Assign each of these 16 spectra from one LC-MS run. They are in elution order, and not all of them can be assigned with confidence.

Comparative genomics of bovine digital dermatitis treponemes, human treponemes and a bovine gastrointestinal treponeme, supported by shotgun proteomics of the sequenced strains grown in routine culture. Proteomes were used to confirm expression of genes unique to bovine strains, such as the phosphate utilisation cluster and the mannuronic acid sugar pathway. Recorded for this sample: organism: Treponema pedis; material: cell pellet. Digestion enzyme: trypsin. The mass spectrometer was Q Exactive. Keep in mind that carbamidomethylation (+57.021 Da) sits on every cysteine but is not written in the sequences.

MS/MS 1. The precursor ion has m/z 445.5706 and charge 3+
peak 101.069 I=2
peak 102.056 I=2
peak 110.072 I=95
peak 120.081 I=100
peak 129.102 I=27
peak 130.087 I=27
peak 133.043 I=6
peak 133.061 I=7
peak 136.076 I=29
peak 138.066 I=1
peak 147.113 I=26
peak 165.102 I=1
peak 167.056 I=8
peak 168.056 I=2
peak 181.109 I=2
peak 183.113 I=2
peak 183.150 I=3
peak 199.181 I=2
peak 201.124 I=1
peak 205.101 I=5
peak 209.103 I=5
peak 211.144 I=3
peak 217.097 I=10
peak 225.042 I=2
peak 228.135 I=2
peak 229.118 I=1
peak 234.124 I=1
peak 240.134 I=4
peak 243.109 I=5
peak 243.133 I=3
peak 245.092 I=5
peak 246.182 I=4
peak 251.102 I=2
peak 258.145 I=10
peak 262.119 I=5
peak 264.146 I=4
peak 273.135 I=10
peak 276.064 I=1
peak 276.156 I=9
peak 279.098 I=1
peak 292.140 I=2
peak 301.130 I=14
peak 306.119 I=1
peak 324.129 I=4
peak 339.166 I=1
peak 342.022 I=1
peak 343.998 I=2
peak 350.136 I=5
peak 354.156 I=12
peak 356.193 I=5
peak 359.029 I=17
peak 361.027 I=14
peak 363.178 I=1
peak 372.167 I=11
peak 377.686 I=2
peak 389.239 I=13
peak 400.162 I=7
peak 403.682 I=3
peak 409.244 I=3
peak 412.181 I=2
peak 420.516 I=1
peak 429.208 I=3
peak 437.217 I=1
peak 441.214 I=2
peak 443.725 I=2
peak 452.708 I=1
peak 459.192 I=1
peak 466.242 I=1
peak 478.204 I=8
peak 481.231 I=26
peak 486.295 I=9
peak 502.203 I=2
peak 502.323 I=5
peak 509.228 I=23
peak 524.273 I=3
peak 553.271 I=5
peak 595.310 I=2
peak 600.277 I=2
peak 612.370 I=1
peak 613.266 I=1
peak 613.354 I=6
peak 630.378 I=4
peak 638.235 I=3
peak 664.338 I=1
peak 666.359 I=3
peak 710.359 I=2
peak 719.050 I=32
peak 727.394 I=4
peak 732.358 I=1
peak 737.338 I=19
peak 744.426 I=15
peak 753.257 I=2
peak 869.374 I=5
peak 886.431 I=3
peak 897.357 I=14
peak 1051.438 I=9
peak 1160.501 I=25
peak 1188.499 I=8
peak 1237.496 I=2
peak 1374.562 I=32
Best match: KGENFSSVPLEK (0.75)
Peak assignments: E immonium 102.056 | F immonium 120.081 | y1-H2O+ 129.102 | y1-NH3+ 130.087 | y1+ 147.113 | y2-H2O+ 258.145 | y2+ 276.156 | y3+ 389.239 | b4-NH3+ 412.181 | b4+ 429.208 | y4+ 486.295
Looks chimeric with: HYAHIDCPGHADYVK (4+), giving y2+ 246.182 | b2+ 301.130 | b3+ 372.167 | y3+ 409.244 | b4+ 509.228 | y4+ 524.273 | y5+ 595.310 | b6+ 737.338 | b9+ 1051.438 | b10+ 1188.499 | b12+ 1374.562

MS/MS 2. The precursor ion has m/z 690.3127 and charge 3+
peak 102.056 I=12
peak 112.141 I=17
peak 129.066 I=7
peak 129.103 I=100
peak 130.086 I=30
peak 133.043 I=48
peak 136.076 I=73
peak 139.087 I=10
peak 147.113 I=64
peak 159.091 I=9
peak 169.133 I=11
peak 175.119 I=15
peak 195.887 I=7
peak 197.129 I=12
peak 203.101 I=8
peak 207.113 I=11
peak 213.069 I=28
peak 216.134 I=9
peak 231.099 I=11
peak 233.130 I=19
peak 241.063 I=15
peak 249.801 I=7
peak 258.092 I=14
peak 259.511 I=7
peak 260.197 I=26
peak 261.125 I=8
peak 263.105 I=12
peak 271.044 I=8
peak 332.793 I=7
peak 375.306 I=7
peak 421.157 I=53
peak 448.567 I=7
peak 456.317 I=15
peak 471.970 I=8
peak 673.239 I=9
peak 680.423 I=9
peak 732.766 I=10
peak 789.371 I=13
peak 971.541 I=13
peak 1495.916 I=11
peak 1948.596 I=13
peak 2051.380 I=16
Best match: CPYATEECSKEEEPVLK (0.90)
Calculated mass: 2067.9129 Da; Mass error: +1.6 ppm; Order not shown by the fragments: C1-P2, T5-S9, K10-E13, P14-V15
Peak assignments: E immonium 102.056 | y1-H2O+ 129.103 | y1-NH3+ 130.086 | a1+ 133.043 | Y immonium 136.076 | y1+ 147.113 | int. PV-CO 169.133 | int. PV 197.129 | int. TE-CO 203.101 | int. SK 216.134 | int. TE 231.099 | int. PY-CO 233.130 | b2+ 258.092 | y2+ 260.197 | int. PY 261.125 | b3+ 421.157 | y4+ 456.317 | y13++ 789.371 | y8+ 971.541

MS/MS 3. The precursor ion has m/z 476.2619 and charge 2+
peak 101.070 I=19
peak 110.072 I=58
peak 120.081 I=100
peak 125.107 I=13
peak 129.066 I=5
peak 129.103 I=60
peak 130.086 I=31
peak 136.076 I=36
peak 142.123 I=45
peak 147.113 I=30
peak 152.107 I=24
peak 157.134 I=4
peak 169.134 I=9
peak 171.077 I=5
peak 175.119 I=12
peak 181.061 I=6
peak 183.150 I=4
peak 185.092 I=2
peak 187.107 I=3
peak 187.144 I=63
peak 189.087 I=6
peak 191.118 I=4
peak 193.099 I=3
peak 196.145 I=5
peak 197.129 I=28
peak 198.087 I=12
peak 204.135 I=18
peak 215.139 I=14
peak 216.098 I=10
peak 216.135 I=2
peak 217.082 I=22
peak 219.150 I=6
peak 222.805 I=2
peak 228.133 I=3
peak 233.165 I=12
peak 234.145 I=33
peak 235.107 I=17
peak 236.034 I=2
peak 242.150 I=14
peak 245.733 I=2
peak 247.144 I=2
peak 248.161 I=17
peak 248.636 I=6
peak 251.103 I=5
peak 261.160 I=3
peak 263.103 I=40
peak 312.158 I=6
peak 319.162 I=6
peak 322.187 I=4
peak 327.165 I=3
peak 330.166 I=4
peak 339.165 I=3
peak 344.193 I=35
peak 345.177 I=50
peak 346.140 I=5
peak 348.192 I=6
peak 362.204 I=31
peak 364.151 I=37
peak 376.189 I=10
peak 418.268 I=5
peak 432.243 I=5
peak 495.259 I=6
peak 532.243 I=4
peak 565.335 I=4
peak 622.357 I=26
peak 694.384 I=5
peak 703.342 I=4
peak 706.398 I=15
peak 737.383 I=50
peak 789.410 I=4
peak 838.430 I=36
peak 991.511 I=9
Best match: LTDFIQSK (0.95)
Calculated mass: 950.5073 Da; Mass error: +2.0 ppm; Order not shown by the fragments: F4-I5
Peak assignments: Q immonium 101.070 | F immonium 120.081 | y1-H2O+ 129.103 | y1-NH3+ 130.086 | y1+ 147.113 | a2+ 187.144 | int. TD-CO 189.087 | b2-H2O+ 197.129 | int. QS-H2O 198.087 | b2+ 215.139 | int. QS 216.098 | y2-H2O+ 216.135 | int. TD 217.082 | int. FI-CO 233.165 | y2+ 234.145 | int. DF-CO 235.107 | int. IQ 242.150 | int. FI 261.160 | int. DF 263.103 | b3-H2O+ 312.158 | b3+ 330.166 | y3-H2O+ 344.193 | y3-NH3+ 345.177 | int. TDF-H2O 346.140 | y3+ 362.204 | int. TDF 364.151 | int. DFI 376.189 | y5+ 622.357 | y6+ 737.383 | y7+ 838.430

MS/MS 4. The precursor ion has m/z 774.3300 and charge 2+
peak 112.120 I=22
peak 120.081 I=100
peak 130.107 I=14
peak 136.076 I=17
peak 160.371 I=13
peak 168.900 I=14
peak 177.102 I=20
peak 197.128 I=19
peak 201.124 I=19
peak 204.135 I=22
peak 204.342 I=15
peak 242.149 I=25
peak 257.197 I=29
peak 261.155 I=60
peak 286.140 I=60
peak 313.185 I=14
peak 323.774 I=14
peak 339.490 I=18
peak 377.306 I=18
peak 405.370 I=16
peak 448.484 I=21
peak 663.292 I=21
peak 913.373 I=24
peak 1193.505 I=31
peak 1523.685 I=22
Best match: IDGFSDYSGESEGGK (0.90)
Calculated mass: 1546.6423 Da; Mass error: +2.0 ppm; Order not shown by the fragments: I1-G3, F4-S8, G9-E12, G14-K15
Peak assignments: F immonium 120.081 | Y immonium 136.076 | a2+ 201.124 | y2+ 204.135 | y3+ 261.155 | b3+ 286.140 | y7+ 663.292

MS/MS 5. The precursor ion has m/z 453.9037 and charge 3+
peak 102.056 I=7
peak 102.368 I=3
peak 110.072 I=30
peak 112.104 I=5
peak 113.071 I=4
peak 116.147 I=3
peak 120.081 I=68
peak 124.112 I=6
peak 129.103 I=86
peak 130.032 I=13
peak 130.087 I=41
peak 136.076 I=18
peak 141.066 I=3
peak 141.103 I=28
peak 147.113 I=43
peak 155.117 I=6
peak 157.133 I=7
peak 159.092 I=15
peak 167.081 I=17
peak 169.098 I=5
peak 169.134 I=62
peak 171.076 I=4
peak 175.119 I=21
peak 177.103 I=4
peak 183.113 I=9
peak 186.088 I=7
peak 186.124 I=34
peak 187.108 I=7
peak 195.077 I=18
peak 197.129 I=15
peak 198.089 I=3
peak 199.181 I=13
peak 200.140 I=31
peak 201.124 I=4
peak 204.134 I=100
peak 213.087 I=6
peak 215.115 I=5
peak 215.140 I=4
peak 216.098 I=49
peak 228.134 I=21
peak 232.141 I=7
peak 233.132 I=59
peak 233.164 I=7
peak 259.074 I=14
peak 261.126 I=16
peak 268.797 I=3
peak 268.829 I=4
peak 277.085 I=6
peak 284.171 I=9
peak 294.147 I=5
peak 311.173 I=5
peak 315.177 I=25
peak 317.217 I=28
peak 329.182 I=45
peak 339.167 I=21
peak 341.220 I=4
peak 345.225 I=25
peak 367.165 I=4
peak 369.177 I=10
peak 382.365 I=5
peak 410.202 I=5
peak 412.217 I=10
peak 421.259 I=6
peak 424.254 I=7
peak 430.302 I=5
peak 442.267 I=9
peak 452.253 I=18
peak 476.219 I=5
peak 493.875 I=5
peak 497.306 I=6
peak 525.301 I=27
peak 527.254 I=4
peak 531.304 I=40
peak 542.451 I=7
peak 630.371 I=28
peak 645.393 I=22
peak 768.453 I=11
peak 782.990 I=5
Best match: unknown

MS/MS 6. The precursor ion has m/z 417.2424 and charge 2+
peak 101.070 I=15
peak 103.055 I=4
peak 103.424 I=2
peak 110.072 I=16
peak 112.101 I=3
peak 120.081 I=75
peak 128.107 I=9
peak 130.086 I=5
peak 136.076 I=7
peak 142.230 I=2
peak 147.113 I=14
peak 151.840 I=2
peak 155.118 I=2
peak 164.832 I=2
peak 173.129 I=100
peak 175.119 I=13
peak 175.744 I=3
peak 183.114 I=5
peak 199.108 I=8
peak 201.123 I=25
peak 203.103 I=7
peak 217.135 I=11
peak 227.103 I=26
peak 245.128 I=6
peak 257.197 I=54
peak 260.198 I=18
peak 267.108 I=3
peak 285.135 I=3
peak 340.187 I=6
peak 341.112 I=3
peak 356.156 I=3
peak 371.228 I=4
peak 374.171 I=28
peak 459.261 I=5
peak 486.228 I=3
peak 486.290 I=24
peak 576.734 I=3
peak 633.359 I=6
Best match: TVFPEIK (0.60)
Peak assignments: F immonium 120.081 | y1-NH3+ 130.086 | y1+ 147.113 | a2+ 173.129 | b2-H2O+ 183.114 | int. PE-CO 199.108 | b2+ 201.123 | int. FP-CO 217.135 | int. PE 227.103 | int. FP 245.128 | y2+ 260.198 | int. PEI 340.187 | y3-H2O+ 371.228 | int. FPE 374.171 | y4+ 486.290 | y5+ 633.359

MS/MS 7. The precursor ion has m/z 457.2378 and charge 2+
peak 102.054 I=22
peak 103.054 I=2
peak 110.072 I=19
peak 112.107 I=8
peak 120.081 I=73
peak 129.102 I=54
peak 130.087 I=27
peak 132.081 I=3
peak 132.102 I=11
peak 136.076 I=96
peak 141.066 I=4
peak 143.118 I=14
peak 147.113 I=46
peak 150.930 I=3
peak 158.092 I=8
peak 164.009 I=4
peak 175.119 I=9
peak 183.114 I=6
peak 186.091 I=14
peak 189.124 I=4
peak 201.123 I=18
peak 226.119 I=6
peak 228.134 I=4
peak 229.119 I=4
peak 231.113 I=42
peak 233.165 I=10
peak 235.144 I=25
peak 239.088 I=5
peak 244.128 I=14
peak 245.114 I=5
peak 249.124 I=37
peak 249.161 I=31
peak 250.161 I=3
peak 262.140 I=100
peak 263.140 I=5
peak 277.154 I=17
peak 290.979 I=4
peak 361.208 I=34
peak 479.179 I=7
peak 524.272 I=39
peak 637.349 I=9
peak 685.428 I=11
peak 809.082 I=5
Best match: EFLYVDK (0.90)
Calculated mass: 912.4593 Da; Mass error: +1.9 ppm; Order not shown by the fragments: E1-F2
Peak assignments: a1+ 102.054 | F immonium 120.081 | y1-H2O+ 129.102 | y1-NH3+ 130.087 | Y immonium 136.076 | y1+ 147.113 | int. YV-CO 235.144 | y2-H2O+ 244.128 | y2-NH3+ 245.114 | a2+ 249.124 | int. LY-CO 249.161 | y2+ 262.140 | int. YV 263.140 | int. LY 277.154 | y3+ 361.208 | y4+ 524.272 | y5+ 637.349

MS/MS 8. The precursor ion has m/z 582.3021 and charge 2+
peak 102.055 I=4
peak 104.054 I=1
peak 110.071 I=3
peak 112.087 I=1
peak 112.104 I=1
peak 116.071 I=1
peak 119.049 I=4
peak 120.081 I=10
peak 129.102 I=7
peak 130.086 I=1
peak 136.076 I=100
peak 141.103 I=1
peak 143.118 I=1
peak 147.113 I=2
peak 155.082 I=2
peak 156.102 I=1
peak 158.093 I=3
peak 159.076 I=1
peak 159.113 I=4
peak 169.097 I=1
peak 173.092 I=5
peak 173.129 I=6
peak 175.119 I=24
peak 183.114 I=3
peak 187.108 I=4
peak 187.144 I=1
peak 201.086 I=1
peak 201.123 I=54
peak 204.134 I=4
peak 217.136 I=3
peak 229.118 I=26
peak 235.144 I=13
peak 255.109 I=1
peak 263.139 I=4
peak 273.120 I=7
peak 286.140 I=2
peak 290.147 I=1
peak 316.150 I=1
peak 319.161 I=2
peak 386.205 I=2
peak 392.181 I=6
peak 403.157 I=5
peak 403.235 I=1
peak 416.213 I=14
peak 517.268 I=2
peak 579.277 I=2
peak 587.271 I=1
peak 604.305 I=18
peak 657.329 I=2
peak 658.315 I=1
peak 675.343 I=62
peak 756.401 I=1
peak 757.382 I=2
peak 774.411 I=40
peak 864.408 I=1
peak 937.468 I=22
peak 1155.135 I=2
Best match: VSLDAVYPDGK (0.95)
Calculated mass: 1162.5870 Da; Mass error: +2.3 ppm; Order not shown by the fragments: V1-S2, D4-V6
Peak assignments: y1-H2O+ 129.102 | y1-NH3+ 130.086 | Y immonium 136.076 | y1+ 147.113 | a2+ 159.113 | b2-H2O+ 169.097 | b2+ 187.108 | y2+ 204.134 | int. DAV 286.140 | int. SLD 316.150 | y3+ 319.161 | y4+ 416.213 | y5+ 579.277 | y8+ 864.408

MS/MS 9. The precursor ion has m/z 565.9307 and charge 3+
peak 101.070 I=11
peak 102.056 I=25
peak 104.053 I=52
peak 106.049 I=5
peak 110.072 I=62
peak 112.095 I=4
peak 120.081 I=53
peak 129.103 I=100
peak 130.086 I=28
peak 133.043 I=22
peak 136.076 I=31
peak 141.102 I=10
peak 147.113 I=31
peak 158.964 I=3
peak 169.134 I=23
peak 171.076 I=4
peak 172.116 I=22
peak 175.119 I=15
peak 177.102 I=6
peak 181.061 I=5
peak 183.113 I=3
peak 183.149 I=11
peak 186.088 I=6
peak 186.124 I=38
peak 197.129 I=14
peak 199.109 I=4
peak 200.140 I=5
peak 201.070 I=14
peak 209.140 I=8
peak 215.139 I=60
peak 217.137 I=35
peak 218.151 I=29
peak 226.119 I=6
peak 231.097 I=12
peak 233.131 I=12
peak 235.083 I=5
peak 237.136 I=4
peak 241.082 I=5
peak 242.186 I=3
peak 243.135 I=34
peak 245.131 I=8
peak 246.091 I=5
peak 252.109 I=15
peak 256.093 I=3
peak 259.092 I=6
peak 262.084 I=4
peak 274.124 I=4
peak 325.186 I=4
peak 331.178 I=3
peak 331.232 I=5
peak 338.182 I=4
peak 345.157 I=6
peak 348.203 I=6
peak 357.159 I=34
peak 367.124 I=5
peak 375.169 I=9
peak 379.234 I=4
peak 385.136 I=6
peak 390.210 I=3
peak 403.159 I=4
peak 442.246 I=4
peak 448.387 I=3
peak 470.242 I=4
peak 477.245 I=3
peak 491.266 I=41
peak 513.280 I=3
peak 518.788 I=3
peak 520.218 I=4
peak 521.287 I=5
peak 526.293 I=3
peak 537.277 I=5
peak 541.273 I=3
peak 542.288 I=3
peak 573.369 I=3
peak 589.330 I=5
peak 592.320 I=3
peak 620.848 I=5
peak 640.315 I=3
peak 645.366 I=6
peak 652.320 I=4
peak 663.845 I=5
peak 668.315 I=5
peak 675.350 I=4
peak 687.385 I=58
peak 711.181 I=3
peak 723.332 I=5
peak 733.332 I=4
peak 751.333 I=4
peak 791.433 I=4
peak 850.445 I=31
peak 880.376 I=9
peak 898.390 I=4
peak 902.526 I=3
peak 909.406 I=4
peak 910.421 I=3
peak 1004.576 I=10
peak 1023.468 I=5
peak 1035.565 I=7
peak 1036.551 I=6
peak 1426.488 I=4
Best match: unidentified
Seems to contain ions of: IEESGFGKYPVCIAK (3+), giving y1+ 147.113 | y2+ 218.151 | b2+ 243.135 | y3+ 331.232 | y4+ 491.266 | y6+ 687.385 | y7+ 850.445 | y9+ 1035.565

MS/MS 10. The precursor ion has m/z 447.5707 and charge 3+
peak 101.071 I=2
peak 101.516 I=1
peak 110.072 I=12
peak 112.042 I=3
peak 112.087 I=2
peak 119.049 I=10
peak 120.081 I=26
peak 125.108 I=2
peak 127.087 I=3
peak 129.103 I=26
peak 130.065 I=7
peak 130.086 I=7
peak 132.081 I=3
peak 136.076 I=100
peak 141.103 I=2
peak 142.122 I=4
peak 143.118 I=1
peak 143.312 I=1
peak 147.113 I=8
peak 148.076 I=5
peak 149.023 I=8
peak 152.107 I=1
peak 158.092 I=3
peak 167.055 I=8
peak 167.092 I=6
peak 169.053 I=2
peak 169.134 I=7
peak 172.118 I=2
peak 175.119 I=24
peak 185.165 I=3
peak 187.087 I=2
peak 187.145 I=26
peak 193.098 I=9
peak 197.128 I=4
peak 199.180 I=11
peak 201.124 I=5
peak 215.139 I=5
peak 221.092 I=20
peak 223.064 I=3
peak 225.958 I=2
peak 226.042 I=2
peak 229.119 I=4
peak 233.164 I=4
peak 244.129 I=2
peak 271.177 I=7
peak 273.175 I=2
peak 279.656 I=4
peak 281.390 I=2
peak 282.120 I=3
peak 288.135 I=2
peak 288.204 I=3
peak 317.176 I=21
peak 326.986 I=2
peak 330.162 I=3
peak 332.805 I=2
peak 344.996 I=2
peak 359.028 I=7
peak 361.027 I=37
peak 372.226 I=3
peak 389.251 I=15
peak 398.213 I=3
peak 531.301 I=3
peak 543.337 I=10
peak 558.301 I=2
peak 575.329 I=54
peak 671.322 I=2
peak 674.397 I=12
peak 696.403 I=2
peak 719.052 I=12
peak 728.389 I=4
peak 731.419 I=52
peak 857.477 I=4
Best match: none found

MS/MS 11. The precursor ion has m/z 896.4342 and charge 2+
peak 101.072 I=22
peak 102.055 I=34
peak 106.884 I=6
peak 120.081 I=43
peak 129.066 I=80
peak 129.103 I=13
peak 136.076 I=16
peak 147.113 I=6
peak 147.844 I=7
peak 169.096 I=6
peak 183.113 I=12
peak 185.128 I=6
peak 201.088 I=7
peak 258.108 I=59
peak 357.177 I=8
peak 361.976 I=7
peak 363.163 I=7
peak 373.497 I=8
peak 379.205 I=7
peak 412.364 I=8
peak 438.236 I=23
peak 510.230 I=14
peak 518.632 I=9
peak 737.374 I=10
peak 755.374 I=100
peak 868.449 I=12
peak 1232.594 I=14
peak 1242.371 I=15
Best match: GAEVFGFTDLPGYGYAK (0.90)
Calculated mass: 1790.8516 Da; Mass error: +1.3 ppm; Order not shown by the fragments: G1-A2, F5-D9, P11-Y13, G14-A16
Peak assignments: a2+ 101.072 | E immonium 102.055 | F immonium 120.081 | b2+ 129.066 | y1-H2O+ 129.103 | Y immonium 136.076 | y1+ 147.113 | int. AE 201.088 | b3+ 258.108 | b4+ 357.177 | y4+ 438.236 | y7+ 755.374 | y8+ 868.449

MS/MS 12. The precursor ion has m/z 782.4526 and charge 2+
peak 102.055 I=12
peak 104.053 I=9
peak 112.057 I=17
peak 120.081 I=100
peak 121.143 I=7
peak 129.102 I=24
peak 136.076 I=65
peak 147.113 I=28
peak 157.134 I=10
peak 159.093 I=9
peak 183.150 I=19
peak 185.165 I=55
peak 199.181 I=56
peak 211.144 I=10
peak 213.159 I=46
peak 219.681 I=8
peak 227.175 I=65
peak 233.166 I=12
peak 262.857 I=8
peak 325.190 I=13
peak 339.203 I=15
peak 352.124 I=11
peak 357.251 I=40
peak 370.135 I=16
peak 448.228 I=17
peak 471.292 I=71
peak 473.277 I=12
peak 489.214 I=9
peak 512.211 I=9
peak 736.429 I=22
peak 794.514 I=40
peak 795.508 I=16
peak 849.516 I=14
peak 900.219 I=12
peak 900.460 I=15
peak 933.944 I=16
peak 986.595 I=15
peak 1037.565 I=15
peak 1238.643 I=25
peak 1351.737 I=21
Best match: IVLSNGMILYALTR (0.75)
Peak assignments: M immonium 104.053 | Y immonium 136.076 | a2+ 185.165 | b2+ 213.159 | y6+ 736.429 | y7+ 849.516 | y9+ 1037.565 | y11+ 1238.643 | y12+ 1351.737

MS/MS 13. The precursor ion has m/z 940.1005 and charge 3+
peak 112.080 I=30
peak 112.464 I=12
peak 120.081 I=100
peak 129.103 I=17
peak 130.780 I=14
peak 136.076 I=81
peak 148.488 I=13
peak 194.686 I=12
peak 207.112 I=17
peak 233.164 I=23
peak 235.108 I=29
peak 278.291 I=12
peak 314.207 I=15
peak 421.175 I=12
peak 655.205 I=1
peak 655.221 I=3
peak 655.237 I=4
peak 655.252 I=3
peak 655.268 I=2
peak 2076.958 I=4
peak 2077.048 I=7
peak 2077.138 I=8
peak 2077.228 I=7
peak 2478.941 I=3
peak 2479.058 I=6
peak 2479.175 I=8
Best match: no peptide assigned

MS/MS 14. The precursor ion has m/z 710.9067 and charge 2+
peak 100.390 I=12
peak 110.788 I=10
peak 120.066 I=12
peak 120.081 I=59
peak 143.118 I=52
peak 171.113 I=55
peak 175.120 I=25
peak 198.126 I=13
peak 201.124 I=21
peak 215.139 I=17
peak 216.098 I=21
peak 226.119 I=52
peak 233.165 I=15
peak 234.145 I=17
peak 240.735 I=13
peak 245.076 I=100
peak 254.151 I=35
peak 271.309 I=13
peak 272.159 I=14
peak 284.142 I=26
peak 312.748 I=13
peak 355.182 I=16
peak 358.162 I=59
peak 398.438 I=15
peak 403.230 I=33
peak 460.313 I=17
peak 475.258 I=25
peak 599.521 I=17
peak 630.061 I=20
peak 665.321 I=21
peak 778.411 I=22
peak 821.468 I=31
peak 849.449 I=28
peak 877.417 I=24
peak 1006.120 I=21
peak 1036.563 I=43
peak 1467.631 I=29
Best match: GLTLSQFVDLLSK (0.90)
Calculated mass: 1419.7973 Da; Mass error: +1.1 ppm; Order not shown by the fragments: G1-L2, S5-Q6, F7-D9, S12-K13
Peak assignments: F immonium 120.081 | a2+ 143.118 | b2+ 171.113 | y2+ 234.145 | b3-H2O+ 254.151 | b3+ 272.159 | y4+ 460.313 | int. FVDL 475.258 | y7+ 821.468 | y9+ 1036.563
Looks chimeric with: EDLIPQNTSPWAIFDVER (3+), giving y1+ 175.120 | b2+ 245.076 | b3+ 358.162 | y3+ 403.230 | y5+ 665.321 | y6+ 778.411 | y7+ 849.449

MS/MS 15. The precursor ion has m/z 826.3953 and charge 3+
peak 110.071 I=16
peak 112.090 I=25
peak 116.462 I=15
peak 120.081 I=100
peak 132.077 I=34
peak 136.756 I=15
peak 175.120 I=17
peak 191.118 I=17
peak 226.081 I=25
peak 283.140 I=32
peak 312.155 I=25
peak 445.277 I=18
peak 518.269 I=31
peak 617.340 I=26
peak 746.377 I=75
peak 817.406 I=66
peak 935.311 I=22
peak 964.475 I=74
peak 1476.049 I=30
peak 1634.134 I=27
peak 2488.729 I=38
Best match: NQNESFVHDIESIFAEVGQSAR (0.90)
Calculated mass: 2476.1619 Da; Mass error: +0.9 ppm; Order not shown by the fragments: N1-I13, G18-A21
Peak assignments: H immonium 110.071 | F immonium 120.081 | y1+ 175.120 | b2-NH3+ 226.081 | y5+ 518.269 | y6+ 617.340 | y7+ 746.377 | y8+ 817.406 | y9+ 964.475

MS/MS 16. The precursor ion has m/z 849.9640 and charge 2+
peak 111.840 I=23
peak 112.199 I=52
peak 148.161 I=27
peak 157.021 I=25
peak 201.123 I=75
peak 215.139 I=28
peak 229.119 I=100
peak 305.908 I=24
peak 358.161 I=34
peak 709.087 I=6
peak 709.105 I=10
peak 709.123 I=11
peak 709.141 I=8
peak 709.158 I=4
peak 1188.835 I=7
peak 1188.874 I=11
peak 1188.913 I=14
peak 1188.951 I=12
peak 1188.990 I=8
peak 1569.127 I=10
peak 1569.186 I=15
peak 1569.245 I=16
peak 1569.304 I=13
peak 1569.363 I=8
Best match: none found